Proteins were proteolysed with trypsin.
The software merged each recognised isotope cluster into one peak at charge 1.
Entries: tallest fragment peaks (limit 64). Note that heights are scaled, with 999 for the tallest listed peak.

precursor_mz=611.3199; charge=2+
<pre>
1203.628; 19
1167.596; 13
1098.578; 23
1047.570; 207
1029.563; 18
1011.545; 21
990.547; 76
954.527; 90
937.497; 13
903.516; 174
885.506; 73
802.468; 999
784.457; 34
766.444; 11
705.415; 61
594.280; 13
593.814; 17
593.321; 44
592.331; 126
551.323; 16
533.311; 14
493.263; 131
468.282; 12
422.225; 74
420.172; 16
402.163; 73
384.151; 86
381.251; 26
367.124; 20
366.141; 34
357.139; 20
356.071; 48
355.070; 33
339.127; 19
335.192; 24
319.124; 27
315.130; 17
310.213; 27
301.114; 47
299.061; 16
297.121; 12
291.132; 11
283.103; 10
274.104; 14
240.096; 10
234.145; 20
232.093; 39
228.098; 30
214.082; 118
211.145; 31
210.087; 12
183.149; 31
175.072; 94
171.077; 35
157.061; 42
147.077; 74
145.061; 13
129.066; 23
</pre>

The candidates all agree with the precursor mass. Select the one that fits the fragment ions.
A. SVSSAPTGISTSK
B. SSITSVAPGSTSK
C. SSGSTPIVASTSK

Choice C (SSGSTPIVASTSK). b and y ions matched to peaks: 4 for A, 5 for B and 14 for C.

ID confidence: 99%
Peak assignments: 802.468 (y8), 1047.570 (y11), 903.516 (y9), 493.263 (y5), 592.331 (y6), 214.082 (b3-H2O), 175.072 (b2), 990.547 (y10), 147.077 (a2), 422.225 (y4), 402.163 (b5-H2O), 885.506 (y9-H2O), 705.415 (y7), 301.114 (b4-H2O), 157.061 (b2-H2O), 232.093 (b3), 784.457 (y8-H2O), 211.145 (internal-PI), 183.149 (internal-PI-CO), 310.213 (internal-PIV), 319.124 (b4), 381.251 (internal-PIVA), 335.192 (y3), 234.145 (y2), 1029.563 (y11-H2O), 420.172 (b5), 145.061 (internal-SG), 468.282 (internal-PIVAS), 291.132 (a4)